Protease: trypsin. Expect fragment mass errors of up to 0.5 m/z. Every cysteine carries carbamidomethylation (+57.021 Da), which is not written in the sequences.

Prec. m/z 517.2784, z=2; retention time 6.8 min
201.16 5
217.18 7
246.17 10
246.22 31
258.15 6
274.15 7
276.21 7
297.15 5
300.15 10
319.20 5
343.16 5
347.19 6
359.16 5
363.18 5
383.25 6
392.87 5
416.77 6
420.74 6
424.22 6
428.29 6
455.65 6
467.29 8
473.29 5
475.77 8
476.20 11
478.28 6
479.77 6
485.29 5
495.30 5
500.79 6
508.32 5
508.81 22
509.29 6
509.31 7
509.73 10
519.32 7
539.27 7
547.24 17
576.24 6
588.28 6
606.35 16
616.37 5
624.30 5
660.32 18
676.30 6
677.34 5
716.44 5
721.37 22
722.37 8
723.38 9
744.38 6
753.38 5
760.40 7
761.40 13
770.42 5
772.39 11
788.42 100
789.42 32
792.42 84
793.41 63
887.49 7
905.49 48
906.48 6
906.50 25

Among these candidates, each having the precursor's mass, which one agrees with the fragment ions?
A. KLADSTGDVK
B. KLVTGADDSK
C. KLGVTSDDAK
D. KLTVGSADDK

A - KLADSTGDVK. Matched b and y ions stand at 11 for A, 5 for B, 3 for C and 5 for D.

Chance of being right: 99%
Peaks accounted for: [(788.42, "b8"), (792.42, "y8"), (905.49, "y9"), (789.42, "b8 iso1"), (246.22, "y2"), (721.37, "y7"), (606.35, "y6"), (722.37, "y7 iso1"), (519.32, "y5"), (760.40, "a8"), (428.29, "b4"), (906.48, "y9 iso1"), (770.42, "b8-H2O"), (616.37, "b6")]